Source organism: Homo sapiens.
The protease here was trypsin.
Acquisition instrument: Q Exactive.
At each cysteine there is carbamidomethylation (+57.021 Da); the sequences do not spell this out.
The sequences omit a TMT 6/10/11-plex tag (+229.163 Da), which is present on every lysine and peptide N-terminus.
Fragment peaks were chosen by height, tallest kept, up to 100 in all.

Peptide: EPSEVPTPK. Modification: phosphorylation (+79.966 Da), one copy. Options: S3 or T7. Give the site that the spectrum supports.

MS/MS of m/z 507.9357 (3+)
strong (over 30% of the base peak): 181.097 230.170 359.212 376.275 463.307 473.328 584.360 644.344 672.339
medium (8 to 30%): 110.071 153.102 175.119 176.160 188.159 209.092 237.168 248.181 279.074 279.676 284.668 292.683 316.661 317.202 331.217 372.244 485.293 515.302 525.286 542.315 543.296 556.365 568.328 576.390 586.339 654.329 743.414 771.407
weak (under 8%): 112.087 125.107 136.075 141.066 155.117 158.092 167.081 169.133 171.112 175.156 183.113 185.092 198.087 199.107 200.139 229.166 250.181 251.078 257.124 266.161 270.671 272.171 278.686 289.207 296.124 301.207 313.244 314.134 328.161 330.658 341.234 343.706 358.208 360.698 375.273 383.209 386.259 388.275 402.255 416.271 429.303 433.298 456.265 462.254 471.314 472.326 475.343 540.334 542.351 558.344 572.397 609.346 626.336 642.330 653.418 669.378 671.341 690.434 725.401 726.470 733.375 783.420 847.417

When tested against b3 at 543.296, b4 at 672.339 and b5 at 771.407, the placement at T7 holds and the placement at S3 does not. With the modification at T7, the peptide reads EPSEVPT(ph)PK.

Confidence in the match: 99%
Assigned peaks: 230.170 is whole tag, 237.168 is y2++, 278.686 is y3-H3PO4++, 296.124 is internal PSE-H2O, 314.134 is internal PSE, 331.217 is a1, 359.212 is b1, 376.275 is y1, 456.265 is b2, 473.328 is y2, 515.302 is a3, 525.286 is b3-H2O, 543.296 is b3, 556.365 is y3-H3PO4, 644.344 is a4, 653.418 is y4-H3PO4, 654.329 is b4-H2O, 672.339 is b4, 743.414 is a5, 771.407 is b5